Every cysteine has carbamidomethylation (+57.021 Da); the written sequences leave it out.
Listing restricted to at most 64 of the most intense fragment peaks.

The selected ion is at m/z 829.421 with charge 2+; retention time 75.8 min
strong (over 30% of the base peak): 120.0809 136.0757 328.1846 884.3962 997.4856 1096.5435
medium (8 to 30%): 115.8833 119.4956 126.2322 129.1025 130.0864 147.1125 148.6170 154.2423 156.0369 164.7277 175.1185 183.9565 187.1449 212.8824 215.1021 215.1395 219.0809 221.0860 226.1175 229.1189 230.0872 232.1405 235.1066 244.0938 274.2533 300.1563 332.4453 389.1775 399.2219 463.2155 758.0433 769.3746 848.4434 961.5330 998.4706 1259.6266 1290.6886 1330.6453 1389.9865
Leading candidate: VDIAYVIDSSFDSVK (0.99)
Molecular formula: C75H116N16O26 | Bond coverage: 8 of 14 | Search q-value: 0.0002 | Order not shown by the fragments: V1-D2, S9-V14
Peak annotations: 120.0809 = immonium F, 129.1025 = y1-H2O, 130.0864 = y1-NH3, 136.0757 = immonium Y, 147.1125 = y1, 215.1021 = b2, 229.1189 = int DI, 235.1066 = int AY, 300.1563 = int DIA, 328.1846 = b3, 399.2219 = b4, 463.2155 = int DIAY, 769.3746 = y7, 884.3962 = y8, 997.4856 = y9, 1096.5435 = y10, 1259.6266 = y11, 1330.6453 = y12

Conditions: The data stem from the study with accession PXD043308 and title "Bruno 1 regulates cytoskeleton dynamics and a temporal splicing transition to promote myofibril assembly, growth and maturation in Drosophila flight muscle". organism=Drosophila melanogaster. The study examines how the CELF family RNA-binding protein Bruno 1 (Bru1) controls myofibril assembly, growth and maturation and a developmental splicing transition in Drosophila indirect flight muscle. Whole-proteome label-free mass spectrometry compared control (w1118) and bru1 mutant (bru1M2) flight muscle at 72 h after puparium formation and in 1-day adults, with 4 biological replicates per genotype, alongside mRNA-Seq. The sample: material: flight muscle. The peptides result from digestion with trypsin. Instrument: Q Exactive HF, HCD.